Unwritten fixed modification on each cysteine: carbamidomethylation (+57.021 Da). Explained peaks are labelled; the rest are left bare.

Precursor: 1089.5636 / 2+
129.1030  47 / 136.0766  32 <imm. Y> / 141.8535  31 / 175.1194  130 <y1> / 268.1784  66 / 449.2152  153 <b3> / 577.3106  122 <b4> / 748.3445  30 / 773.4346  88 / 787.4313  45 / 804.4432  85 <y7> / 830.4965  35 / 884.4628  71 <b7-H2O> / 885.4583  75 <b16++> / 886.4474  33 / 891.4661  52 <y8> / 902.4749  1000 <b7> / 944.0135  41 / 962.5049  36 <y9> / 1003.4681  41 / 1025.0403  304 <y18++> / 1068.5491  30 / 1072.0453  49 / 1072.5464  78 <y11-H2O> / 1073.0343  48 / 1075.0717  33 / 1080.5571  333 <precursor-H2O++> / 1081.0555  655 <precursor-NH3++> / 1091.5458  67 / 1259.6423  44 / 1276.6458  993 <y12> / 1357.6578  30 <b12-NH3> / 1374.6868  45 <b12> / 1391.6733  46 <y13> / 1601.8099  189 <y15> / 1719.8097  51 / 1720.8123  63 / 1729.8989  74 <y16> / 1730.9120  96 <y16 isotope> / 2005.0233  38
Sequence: EYRKPIDWGAASPAVQSFR
Assignment confidence: very strong
Formula: C99H148N28O28
Error: +5.0 ppm
Protein: Gamma-crystallin S (CRYGS, P22914)
Taxon: Homo sapiens
Measured neutral mass: 2177.113 Da

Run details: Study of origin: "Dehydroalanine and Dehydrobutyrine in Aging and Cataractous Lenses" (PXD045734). The sample was sourced from Homo sapiens. Proteolysis: trypsin. Fragmentation by HCD; spectra measured on Q Exactive.